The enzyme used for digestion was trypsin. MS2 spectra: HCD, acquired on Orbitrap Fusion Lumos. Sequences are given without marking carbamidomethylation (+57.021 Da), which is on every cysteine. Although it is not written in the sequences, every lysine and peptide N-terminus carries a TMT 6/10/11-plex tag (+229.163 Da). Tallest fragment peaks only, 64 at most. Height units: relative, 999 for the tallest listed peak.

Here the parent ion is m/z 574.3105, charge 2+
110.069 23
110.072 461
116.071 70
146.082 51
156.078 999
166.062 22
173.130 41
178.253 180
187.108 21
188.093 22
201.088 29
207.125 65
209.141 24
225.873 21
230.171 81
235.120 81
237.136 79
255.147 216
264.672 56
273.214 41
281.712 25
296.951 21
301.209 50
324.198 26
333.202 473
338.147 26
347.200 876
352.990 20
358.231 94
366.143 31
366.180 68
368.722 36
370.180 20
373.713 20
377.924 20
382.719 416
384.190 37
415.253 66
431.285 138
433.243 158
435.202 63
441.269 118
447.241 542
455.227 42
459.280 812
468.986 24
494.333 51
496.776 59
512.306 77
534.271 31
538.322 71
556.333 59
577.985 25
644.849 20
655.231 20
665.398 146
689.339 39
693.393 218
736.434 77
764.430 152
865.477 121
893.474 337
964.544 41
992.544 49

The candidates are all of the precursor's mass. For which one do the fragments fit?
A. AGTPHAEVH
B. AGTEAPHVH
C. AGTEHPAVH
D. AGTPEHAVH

A, namely AGTPHAEVH. Matches among the b and y ions: 17 for A, 10 for B, 10 for C and 11 for D.

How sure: near certain, 99%
Assigned peaks:
156.078  y1
255.147  y2
384.190  y3
455.227  y4
689.339  y6
301.209  b1
358.231  b2
459.280  b3
556.333  b4
693.393  b5
347.200  b5++
764.430  b6
382.719  b6++
893.474  b7
447.241  b7++
992.544  b8
496.776  b8++
237.136  y2-H2O
366.180  y3-H2O
441.269  b3-H2O
538.322  b4-H2O
373.713  b6-H2O++
273.214  a1
431.285  a3
665.398  a5
736.434  a6
865.477  a7
964.544  a8
201.088  AE internal
207.125  PH-CO internal
235.120  PH internal
338.147  HAE internal
435.202  PHAE internal
534.271  PHAEV internal
110.072  imm(H)
230.171  cleaved tag